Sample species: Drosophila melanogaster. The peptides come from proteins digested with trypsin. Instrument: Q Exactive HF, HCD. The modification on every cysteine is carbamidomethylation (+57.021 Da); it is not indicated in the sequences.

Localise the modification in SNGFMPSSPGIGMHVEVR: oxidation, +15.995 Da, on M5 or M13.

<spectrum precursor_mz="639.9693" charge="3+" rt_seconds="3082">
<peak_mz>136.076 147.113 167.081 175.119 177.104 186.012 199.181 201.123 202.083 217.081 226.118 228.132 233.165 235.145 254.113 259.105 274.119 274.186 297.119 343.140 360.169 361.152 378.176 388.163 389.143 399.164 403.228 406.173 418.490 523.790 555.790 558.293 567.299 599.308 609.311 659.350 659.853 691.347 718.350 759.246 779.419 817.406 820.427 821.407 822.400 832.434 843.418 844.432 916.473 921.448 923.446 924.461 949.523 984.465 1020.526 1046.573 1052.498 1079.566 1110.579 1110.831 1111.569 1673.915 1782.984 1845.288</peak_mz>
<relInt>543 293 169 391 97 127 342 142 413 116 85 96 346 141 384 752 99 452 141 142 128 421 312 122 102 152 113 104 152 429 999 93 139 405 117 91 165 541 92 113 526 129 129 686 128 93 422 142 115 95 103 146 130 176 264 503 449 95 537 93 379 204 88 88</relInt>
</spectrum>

It sits on M13: SNGFMPSSPGIGM(ox)HVEVR. Ion evidence (y(10)^2+ at 555.790, y(13)^2+ at 691.347 and y(10) at 1110.579) fits M13, not M5.

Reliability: very high, 99%
Fragment annotation: 175.119 = y(1) | 202.083 = b(2) | 259.105 = b(3) | 274.186 = y(2) | 378.176 = a(4) | 388.163 = b(4)-18 | 389.143 = b(4)-17 | 403.228 = y(3) | 406.173 = b(4) | 523.790 = y(10)-64^2+ | 555.790 = y(10)^2+ | 599.308 = y(11)^2+ | 659.350 = y(13)-64^2+ | 691.347 = y(13)^2+ | 779.419 = y(7)-64 | 821.407 = y(15)-18^2+ | 843.418 = y(7) | 949.523 = y(9)-64 | 1046.573 = y(10)-64 | 1110.579 = y(10)